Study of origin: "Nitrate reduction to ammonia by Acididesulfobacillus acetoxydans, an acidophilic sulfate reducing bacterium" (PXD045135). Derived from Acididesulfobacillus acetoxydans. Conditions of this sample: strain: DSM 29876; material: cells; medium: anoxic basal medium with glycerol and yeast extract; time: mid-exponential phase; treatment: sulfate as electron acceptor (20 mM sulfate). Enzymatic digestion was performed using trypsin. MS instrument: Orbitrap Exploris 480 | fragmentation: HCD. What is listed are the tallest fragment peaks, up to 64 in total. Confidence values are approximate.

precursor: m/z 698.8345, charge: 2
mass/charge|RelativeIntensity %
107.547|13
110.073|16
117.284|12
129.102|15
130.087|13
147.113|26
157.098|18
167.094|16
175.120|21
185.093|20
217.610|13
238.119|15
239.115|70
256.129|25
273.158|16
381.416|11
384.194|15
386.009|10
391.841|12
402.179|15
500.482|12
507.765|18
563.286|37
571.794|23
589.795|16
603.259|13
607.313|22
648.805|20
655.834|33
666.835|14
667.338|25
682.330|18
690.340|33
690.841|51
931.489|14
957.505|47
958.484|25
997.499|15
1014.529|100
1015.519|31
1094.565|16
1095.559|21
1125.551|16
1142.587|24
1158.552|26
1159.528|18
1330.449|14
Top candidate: THYSNNLVSSM(ox)K
Assignment confidence: 0.90
Alternative assignments: none
PTMs: oxidation on M11; Share of listed intensity explained: 21%; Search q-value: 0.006; Source protein: AMP-dependent synthetase/ligase (DEACI_1867, A0A8S0WNC1); Position in protein: 12-23; Taxon: Acididesulfobacillus acetoxydans; Measured neutral mass: 1395.654 Da; Order taken from the database: T1-H2, S4-N5, N6-M11
Peak assignments: 147.113 [y1 +K]; 1158.552 [y10]; 239.115 [b2 +TH]; 402.179 [b3 +Y]; 603.259 [b5 +SN]; 129.102 [y1-H2O]; 130.087 [y1-NH3]; 931.489 [y9-CH4SO]; 666.835 [prec-CH4SO++]; 110.073 [imm H]